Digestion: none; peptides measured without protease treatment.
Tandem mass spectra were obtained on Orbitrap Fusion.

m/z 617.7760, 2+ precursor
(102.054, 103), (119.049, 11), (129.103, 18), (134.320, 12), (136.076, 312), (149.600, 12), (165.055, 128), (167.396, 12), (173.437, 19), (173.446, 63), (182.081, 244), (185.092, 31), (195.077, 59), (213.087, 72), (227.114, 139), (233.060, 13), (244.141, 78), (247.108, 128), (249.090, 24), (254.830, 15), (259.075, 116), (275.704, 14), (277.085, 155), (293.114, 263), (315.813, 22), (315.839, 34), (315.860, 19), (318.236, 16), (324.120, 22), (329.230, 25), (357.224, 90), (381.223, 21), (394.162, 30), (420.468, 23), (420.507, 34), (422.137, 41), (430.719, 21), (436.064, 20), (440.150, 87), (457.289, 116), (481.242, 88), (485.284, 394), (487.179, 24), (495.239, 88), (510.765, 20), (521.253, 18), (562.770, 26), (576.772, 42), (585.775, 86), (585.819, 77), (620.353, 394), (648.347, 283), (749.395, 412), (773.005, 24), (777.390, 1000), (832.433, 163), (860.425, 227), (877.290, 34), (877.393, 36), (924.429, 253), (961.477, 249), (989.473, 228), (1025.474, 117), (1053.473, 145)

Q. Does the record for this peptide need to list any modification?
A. Yes, the following: oxidation on M7.

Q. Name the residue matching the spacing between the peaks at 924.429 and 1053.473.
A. That is a gap of 129.044, so it matches glutamate (E) (residue mass 129.043).

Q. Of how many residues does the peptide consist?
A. Number of residues: 9.

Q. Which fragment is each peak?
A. 777.390 b_6, 749.395 a_6, 620.353 a_5, 485.284 b_4, 136.076 immonium Y, 648.347 b_5, 293.114 y_2-H2O, 924.429 b_7, 182.081 y_1, 989.473 b_8-CH4SO, 860.425 b_7-CH4SO, 277.085 internal-EM[Oxidation], 1053.473 b_8, 227.114 b_2-NH3, 1025.474 a_8, 457.289 a_4, 259.075 internal-EM[Oxidation]-H2O, 102.054 immonium E, 357.224 b_3, 440.150 y_3-H2O, 585.775 parent-CH4SO(2+), 244.141 b_2, 394.162 y_3-CH4SO, 329.230 a_3, 249.090 internal-EM[Oxidation]-CO

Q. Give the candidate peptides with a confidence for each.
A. SRIQYEM[Oxidation]EY
P(correct): 0.99
Not ruled out: none found

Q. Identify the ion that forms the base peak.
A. m/z 777.390 is labelled b_6, which refers to the first 6 residues (SRIQYE), charge 1+.

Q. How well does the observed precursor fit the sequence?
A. We calculate m/z 617.7741, so the error is +3.1 ppm.

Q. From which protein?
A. Mitochondrial fission factor (MFF, Q9GZY8), residues 31 to 39.

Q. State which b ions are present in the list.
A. b2, b3, b4, b5, b6, b7 and b8.